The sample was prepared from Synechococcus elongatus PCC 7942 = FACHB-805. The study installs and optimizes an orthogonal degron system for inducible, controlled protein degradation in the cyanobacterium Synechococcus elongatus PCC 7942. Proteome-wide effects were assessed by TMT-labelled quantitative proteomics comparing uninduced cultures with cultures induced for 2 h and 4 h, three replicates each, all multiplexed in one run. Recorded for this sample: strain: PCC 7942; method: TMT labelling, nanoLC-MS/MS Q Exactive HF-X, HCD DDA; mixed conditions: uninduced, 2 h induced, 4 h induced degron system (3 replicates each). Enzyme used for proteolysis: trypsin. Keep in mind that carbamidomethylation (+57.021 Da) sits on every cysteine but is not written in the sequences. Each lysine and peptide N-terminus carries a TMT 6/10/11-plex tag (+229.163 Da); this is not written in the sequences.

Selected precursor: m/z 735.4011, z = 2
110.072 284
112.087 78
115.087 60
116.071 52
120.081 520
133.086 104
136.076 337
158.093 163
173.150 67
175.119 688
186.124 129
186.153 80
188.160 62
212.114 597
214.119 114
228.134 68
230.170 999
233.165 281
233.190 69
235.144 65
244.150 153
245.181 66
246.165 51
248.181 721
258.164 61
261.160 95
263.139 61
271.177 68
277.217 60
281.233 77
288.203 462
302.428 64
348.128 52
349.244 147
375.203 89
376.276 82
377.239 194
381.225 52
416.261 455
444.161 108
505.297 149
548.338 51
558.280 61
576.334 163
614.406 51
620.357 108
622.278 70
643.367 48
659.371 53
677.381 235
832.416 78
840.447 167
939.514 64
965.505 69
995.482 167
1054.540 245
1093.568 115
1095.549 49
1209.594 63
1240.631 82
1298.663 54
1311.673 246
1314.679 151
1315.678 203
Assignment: FQATYVDQLR (prob. 99%)
Mods: only the fixed ones | Calculated mass: 1468.7877 Da | Explained intensity: 52% | Bond coverage: 9 of 9
Fragment ions: 112.087 [imm(R-NH3)], 120.081 [imm(F)], 136.076 [imm(Y)], 158.093 [y_1-NH3], 175.119 [y_1], 230.170 [whole tag], 235.144 [internal YV-CO], 263.139 [internal YV], 271.177 [y_2-NH3], 288.203 [y_2], 349.244 [a_1], 377.239 [b_1], 416.261 [y_3], 505.297 [b_2], 548.338 [a_3], 576.334 [b_3], 659.371 [b_4-H2O], 677.381 [b_4], 840.447 [b_5], 939.514 [b_6], 965.505 [y_8], 1054.540 [b_7], 1093.568 [y_9]